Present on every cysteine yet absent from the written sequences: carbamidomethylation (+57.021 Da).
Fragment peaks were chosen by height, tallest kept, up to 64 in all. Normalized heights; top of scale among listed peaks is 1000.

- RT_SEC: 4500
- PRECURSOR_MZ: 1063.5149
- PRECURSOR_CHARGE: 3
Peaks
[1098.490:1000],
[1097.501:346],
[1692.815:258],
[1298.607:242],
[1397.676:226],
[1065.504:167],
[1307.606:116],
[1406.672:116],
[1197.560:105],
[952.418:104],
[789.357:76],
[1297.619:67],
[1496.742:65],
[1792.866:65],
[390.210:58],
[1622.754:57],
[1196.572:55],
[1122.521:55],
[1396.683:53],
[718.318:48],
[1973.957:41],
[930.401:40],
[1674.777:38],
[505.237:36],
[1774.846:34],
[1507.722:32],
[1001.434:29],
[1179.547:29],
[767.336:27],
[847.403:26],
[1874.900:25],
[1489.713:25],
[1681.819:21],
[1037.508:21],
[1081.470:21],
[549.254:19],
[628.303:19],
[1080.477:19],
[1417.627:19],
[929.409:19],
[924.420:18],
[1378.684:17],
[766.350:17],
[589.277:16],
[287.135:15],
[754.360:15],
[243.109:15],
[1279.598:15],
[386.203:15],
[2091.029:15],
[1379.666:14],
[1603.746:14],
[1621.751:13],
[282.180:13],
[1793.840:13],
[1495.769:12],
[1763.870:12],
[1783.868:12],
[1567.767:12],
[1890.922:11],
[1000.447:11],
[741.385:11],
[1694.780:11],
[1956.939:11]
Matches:
1. MRETAEAYLGGQVTN[Deamidated]AVVTVPAYFNDSQR (50%)
2. MRETAEAYLGGQVTNAVVTVPAYFN[Deamidated]DSQR (25%)
Observed mass: 3187.523 Da
Labelled peaks for the first candidate: internal-GGQ 243.11, internal-GQVT 386.20, y3 390.21, y4 505.24, y9++ 549.25, b5 589.28, b6 718.32, b14++ 754.36, y6 766.35, b7 789.36, b16++ 847.40, a8 924.42, y7 929.41, b8 952.42, y8 1000.45, b20-H2O++ 1037.51, b9 1065.50, y9-NH3 1080.48, y9 1097.50, b10 1122.52, b11 1179.55, y10 1196.57, y11-H2O 1279.60, y11 1297.62, b12 1307.61, y12-H2O 1378.68, y12-NH3 1379.67, y12 1396.68, b13 1406.67, b14-H2O 1489.71, b14 1507.72, b15 1622.75, y15 1681.82, b17-H2O 1774.85, b17 1792.87, b18-NH3 1874.90

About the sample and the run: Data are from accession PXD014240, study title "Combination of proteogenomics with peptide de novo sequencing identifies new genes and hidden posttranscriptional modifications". Sample organism: Sordaria macrospora. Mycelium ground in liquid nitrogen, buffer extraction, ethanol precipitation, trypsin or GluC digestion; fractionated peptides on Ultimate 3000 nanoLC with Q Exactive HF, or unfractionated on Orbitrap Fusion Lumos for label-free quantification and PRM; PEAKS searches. Sample conditions: strain: R19027 (wild type); genotype: wild type; genome: PRJNA391581; material: mycelium; time: 7 days; medium: BMM liquid medium; method: trypsin digestion, pH 8. The protein sample was treated with trypsin for digestion.